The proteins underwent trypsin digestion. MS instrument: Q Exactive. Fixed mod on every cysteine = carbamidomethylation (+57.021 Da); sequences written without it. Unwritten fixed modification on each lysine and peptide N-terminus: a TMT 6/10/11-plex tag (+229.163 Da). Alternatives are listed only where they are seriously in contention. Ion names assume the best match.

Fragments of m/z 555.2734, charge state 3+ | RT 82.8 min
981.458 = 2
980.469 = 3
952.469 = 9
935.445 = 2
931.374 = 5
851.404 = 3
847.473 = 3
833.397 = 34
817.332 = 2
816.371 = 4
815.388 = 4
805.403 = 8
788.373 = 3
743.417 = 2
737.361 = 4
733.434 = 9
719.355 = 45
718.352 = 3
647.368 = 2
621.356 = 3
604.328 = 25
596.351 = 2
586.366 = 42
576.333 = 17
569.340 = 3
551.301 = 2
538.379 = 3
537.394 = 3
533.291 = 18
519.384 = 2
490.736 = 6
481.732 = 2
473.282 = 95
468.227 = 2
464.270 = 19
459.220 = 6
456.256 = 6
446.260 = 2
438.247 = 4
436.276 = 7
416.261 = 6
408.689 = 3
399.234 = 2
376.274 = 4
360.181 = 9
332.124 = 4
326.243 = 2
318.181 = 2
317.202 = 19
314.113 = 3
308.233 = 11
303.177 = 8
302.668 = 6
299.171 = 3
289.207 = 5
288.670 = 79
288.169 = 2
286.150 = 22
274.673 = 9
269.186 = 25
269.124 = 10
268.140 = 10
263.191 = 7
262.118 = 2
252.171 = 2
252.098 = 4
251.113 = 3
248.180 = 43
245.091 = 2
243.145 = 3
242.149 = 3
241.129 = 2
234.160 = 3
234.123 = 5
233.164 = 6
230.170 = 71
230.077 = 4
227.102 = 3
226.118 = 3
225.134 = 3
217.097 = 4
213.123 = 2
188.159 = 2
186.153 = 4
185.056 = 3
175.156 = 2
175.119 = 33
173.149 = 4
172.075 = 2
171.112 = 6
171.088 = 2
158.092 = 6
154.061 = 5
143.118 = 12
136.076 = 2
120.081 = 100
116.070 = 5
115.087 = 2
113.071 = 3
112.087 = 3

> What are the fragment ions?
120.081 → Imm-F
473.282 → y4
230.170 → intact tag
719.355 → b5-H3PO4
586.366 → y5
833.397 → b6-H3PO4
175.119 → y1
604.328 → b4-H3PO4
286.150 → y2-NH3
317.202 → b1
464.270 → b2
533.291 → b3-H3PO4
143.118 → internal-IG-CO
733.434 → y6
303.177 → y2
436.276 → a2
416.261 → y3
171.112 → internal-IG
456.256 → y4-NH3
158.092 → y1-NH3
289.207 → a1
931.374 → b6
234.123 → internal-NF-CO
230.077 → internal-DN
112.087 → Imm-R-NH3
299.171 → internal-GIQ
980.469 → b7-H3PO4
242.149 → internal-IQ
569.340 → y5-NH3
847.473 → y7
262.118 → internal-NF
399.234 → y3-NH3
318.181 → internal-FIG
817.332 → b5
446.260 → b2-H2O

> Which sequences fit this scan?
SFS[+79.9663]ADNFIGIQR
Probability correct: 0.99

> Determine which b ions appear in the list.
b1, b2, b5 and b6.

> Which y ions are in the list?
y1, y2, y3, y4, y5, y6 and y7.

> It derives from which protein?
Cyclin-Y-like protein 1 (CCNYL1, Q8N7R7), residues 342 to 353.

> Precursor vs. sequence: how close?
By calculation the m/z is 555.2729, which means an error of +0.8 ppm.